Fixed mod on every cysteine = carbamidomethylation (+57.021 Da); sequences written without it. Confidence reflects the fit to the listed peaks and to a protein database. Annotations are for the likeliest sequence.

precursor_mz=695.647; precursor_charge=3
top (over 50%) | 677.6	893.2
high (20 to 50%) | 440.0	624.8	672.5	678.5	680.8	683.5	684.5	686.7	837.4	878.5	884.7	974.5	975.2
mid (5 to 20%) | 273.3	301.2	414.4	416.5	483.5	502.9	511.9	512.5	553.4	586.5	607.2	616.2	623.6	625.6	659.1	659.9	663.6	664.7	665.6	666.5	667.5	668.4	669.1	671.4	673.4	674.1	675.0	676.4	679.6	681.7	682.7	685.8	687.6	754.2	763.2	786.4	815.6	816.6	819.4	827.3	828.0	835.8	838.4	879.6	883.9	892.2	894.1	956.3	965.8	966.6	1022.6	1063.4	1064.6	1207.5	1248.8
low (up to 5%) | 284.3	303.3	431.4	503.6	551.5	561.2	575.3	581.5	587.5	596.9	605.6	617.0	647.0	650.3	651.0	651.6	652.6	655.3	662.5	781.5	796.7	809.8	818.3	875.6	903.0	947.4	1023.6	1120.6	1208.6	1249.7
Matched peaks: b2 (301.2) | y2 (303.3) | y7^2 (440.0) | y8^2 (483.5) | y9^2 (511.9) | y4 (553.4) | b4 (561.2) | y11^2 (624.8) | y5 (667.5) | y13^2 (763.2) | y6 (781.5) | b6-H2O (819.4) | y14^2 (827.3) | b6 (837.4) | b6 iso1 (838.4) | y7 (878.5) | y7 iso1 (879.6) | y15^2 (893.2) | b16^2 (956.3) | y16^2 (974.5) | y9 (1022.6) | y9 iso1 (1023.6) | b8 (1063.4) | b8 iso1 (1064.6) | b9 (1120.6) | b10 (1207.5) | b10 iso1 (1208.6) | y11 (1248.8) | y11 iso1 (1249.7)
What it could be:
1) HYMEEFPEGSPNNHLQR (confident, 99%)
Elemental formula: C90H129N27O29S
Calculated monoisotopic mass: 2083.9170 Da
Intensity explained: 38%
Cleavages seen: 13 of 16
Protein match: U1 small nuclear ribonucleoprotein 70 kDa homolog (SNP1, Q00916)
Organism: Saccharomyces cerevisiae
Neutral mass: 2083.919 Da
Residues the ladder does not order: E5-F6, P7-E8, H14-L15

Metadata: Sample species: Saccharomyces cerevisiae. Conditions of this sample: material: mother cells; treatment: alpha-factor synchronization; time: one cell cycle after G1 release; fraction: fraction 8. The proteins were cleaved with trypsin. The instrument was LTQ Orbitrap. MS2 resolution: low (0.5 m/z tolerance).